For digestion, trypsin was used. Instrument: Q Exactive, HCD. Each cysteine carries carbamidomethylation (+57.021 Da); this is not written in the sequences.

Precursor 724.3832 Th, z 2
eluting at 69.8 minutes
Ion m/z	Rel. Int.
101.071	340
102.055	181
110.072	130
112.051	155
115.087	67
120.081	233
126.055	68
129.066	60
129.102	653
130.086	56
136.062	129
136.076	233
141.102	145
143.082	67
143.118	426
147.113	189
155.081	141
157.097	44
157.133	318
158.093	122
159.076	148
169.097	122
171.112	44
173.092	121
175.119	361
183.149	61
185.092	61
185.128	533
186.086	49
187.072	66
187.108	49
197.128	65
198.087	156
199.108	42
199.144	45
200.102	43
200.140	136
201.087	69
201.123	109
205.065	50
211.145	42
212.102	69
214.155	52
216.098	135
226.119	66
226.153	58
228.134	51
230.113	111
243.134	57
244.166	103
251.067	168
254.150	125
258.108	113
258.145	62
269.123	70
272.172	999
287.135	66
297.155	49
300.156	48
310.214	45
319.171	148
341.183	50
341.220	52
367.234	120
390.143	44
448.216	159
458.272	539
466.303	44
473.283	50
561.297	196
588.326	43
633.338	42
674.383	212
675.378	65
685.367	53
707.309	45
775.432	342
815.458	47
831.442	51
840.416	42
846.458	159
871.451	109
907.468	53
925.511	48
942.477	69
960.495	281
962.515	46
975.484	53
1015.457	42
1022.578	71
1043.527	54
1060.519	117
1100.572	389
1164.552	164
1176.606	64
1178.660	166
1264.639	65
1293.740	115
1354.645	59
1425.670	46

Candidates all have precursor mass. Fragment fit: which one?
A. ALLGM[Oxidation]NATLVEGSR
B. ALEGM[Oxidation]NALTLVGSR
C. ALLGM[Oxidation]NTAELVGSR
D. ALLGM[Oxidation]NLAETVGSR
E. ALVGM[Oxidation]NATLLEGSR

Which one? E, ALVGM[Oxidation]NATLLEGSR. Series b and y, matched ions: 4 for A, 3 for B, 3 for C, 3 for D and 11 for E.

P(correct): 0.99
Assigned peaks: 102.055 -> immonium E; 157.133 -> a2; 158.093 -> y1-NH3; 175.119 -> y1; 185.128 -> b2; 269.123 -> internal NAT-H2O; 287.135 -> internal NAT; 300.156 -> internal LEG; 319.171 -> y3; 341.220 -> b4; 390.143 -> internal GM[Oxidation]NA; 448.216 -> y4; 561.297 -> y5; 674.383 -> y6; 775.432 -> y7; 846.458 -> y8; 960.495 -> y9; 1100.572 -> y11-CH4SO; 1164.552 -> y11